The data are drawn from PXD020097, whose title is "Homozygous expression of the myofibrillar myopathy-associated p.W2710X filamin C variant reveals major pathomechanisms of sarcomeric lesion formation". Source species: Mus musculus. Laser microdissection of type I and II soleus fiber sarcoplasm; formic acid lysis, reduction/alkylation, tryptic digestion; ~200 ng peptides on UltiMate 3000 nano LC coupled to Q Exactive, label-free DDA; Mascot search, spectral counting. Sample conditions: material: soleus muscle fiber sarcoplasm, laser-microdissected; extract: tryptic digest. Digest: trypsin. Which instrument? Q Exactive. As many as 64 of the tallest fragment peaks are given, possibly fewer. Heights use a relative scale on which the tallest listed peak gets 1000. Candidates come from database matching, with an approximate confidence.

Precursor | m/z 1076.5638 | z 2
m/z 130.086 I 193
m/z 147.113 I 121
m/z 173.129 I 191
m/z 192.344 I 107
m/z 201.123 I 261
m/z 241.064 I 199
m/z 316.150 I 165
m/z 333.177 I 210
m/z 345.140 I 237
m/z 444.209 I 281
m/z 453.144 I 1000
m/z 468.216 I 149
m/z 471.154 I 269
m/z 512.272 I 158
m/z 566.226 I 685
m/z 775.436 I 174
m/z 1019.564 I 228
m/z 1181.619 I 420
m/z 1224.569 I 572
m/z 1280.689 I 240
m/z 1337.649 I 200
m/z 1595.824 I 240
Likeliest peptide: VTDQISDIVYKDDLTWLK (fairly high, 90%)
Chemical formula: C98H154N22O32 | Monoisotopic mass: 2151.1100 Da | Error: +1.4 ppm | Bond coverage: 8 of 17 | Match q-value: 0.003
Explained peaks: 147.113 is y1; 775.436 is y6; 1181.619 is y9; 1280.689 is y10; 1595.824 is y13; 201.123 is b2; 316.150 is b3; 444.209 is b4; 130.086 is y1-NH3; 173.129 is a2; 345.140 is internal TDQ